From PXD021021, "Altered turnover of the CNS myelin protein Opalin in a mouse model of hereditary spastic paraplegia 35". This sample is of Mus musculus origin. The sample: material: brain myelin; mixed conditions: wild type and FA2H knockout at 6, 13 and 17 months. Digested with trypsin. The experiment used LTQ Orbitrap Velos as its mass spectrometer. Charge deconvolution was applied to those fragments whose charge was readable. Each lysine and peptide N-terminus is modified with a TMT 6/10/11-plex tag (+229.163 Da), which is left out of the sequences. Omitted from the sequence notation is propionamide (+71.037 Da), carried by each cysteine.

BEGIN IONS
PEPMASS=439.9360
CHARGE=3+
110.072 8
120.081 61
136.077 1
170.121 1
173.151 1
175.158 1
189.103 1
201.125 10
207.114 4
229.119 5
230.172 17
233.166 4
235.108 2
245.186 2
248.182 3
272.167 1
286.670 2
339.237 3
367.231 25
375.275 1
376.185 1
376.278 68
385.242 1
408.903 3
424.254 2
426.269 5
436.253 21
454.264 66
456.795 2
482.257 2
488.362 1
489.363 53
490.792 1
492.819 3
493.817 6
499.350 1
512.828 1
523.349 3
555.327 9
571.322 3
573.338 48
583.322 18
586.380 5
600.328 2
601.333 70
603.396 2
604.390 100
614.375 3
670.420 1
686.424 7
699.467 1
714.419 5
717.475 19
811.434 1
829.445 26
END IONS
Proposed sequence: HSFLDLK
Confidence: 0.50
Close rivals: HSFIDLK (prob. 0.50)
Observed mass: 1316.786 Da
Fragment assignments (top candidate): 376.278 -> y1; 489.363 -> y2; 245.186 -> y2++; 604.390 -> y3; 717.475 -> y4; 367.231 -> b1; 454.264 -> b2; 601.333 -> b3; 714.419 -> b4; 829.445 -> b5; 586.380 -> y3-H2O; 699.467 -> y4-H2O; 436.253 -> b2-H2O; 583.322 -> b3-H2O; 811.434 -> b5-H2O; 339.237 -> a1; 426.269 -> a2; 573.338 -> a3; 686.424 -> a4; 201.125 -> int. LD-CO; 207.114 -> int. SF-CO; 229.119 -> int. LD; 235.108 -> int. SF; 110.072 -> H immonium; 120.081 -> F immonium; 230.172 -> whole tag